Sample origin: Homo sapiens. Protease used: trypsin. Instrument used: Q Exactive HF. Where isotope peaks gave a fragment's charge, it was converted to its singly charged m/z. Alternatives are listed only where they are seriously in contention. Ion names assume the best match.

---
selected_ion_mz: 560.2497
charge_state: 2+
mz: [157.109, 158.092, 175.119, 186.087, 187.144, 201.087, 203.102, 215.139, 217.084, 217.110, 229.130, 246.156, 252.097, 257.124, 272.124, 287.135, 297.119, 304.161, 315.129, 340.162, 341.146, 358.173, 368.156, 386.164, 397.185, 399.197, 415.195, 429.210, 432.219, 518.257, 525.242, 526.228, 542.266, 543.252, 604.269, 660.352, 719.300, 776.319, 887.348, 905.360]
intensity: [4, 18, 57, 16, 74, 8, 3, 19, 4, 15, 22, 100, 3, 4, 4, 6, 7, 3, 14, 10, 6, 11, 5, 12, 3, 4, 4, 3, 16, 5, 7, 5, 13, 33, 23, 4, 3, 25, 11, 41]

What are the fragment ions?
175.119 (y1 +R); 304.161 (y2 +E); 432.219 (y3 +Q); 604.269 (y5 +GD); 719.300 (y6 +D); 776.319 (y7 +G); 905.360 (y8 +E); 215.139 (b2 +TL); 157.109 (y1-H2O); 158.092 (y1-NH3); 287.135 (y2-NH3); 415.195 (y3-NH3); 887.348 (y8-H2O); 187.144 (a2)

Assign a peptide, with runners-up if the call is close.
TLEGDGDQER [0.99]